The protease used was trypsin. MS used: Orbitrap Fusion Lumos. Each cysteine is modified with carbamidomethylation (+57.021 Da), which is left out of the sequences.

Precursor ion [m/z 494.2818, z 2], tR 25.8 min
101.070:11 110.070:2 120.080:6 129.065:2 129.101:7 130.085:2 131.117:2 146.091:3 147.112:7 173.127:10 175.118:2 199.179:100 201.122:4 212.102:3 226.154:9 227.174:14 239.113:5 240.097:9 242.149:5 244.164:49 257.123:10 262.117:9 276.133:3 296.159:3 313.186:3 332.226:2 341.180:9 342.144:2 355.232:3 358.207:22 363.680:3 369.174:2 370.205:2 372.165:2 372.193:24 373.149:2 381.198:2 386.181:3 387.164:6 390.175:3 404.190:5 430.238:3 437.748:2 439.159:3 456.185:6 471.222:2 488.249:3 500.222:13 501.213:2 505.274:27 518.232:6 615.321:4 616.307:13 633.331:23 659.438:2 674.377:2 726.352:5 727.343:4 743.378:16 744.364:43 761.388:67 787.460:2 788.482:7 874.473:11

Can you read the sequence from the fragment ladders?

Since the precursor at m/z 494.2818 has charge 2+, its neutral mass is 986.549 Da.

y ions: C-terminus first, starting mass water plus a proton (19.018):
y1 147.112: +128.094 = K
y2 244.164: +97.052 = P
y3 358.207: +114.043 = N
y4 505.274: +147.067 = F
y5 633.331: +128.057 = Q
y6 761.388: +128.057 = Q
y7 874.473: +113.085 = L/I
Last y -> MH+ (whole peptide): 113.08 = L/I

b ions: N-terminus first, starting mass one proton (1.007):
b2 227.174: +226.167 = maybe L/I + L/I
b3 355.232: +128.058 = Q

Result: LIQQFNPK, 986.555 Da (calculated). The masses do not tell L from I, so that choice is not read from the ladders.

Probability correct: 99%
Ions assigned: 199.18 (a2); 761.39 (y6); 244.16 (y2); 744.36 (y6-NH3); 505.27 (y4); 633.33 (y5); 358.21 (y3); 227.17 (b2); 616.31 (y5-NH3); 101.07 (immonium Q); 874.47 (y7); 257.12 (int(QQ)); 262.12 (int(FN)); 341.18 (y3-NH3); 226.15 (y2-H2O); 129.10 (y1-H2O); 147.11 (y1); 120.08 (immonium F); 518.23 (int(QQFN)); 242.15 (int(IQ)); 404.19 (int(QQF)); 355.23 (b3); 390.18 (int(QFN)); 276.13 (int(QF)); 212.10 (int(NP)); 488.25 (y4-NH3); 130.09 (y1-NH3); 370.21 (int(IQQ)); 381.20 (y6++)